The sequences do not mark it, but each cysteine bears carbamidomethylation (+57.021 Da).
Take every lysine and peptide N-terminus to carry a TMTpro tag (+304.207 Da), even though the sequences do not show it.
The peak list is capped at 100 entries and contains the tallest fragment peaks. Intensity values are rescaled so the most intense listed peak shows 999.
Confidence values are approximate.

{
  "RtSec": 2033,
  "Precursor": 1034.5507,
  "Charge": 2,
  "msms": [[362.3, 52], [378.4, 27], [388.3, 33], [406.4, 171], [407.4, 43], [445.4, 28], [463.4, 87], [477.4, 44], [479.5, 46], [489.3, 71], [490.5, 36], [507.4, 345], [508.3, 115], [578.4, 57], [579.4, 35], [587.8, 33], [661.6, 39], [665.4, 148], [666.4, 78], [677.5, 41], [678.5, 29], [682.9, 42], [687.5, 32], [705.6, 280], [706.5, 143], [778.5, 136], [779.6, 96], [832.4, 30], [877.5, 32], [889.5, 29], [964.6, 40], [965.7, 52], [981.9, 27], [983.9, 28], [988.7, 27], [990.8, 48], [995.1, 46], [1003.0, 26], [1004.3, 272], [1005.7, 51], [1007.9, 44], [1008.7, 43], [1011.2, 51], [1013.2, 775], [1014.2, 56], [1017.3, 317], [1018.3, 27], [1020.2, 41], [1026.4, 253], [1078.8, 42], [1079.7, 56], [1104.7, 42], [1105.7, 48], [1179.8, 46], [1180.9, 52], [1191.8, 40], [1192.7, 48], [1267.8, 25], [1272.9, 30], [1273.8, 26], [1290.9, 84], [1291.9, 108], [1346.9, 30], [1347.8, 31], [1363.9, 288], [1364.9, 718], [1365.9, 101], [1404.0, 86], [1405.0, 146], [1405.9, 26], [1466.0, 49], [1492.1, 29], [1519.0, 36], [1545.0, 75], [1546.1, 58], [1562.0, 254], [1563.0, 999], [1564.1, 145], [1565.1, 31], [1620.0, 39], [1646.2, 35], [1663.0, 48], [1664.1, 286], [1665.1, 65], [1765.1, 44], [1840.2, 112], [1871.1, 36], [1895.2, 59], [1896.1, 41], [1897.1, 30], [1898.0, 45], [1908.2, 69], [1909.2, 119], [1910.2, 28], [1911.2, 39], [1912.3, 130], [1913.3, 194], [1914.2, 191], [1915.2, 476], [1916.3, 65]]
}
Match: TTPTPSTNSVLSTSTNR
Confidence: 0.99
Molecular formula: C79[13C]7H147N23[15N]2O33
Precursor mass error: +4.8 ppm
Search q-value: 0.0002
From protein: Serine/threonine-protein kinase MARK2 (MARK2, Q7KZI7)
Precursor neutral mass: 2067.087 Da
Stretches of unproven order: P3-T4, P5-S6, S14-R17
Fragment ions:
507.4	b2
1363.9	y13
705.6	b4
1562.0	y15
406.4	b1
665.4	y6
706.5	b4 13C
778.5	y7
508.3	b2 13C
1404.0	b11
1290.9	b10
666.4	y6 13C
489.3	b2-H2O
578.4	y5
990.8	b7
1663.0	y16
479.5	a2
1179.8	y11
477.4	y4
407.4	b1 13C
1104.7	b8
1078.8	y10
677.5	a4
1191.8	b9
964.6	y9
687.5	b4-H2O
877.5	y8
1347.8	y13-NH3 13C
1272.9	b10-H2O
1346.9	y13-NH3
889.5	b6
378.4	a1

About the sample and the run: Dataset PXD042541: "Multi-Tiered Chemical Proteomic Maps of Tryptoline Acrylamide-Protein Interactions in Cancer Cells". Source species: Homo sapiens. Human cancer cells treated with alkynylated stereoprobes; labelled proteins enriched and analysed by multiplexed chemoproteomic LC-MS/MS on Orbitrap Fusion/Eclipse. Conditions of this sample: strain: Ramos; material: cells. Proteins were cut into peptides with trypsin. MS/MS fragmentation: CID. Fragments were measured at unit resolution, so match them within 0.5 m/z.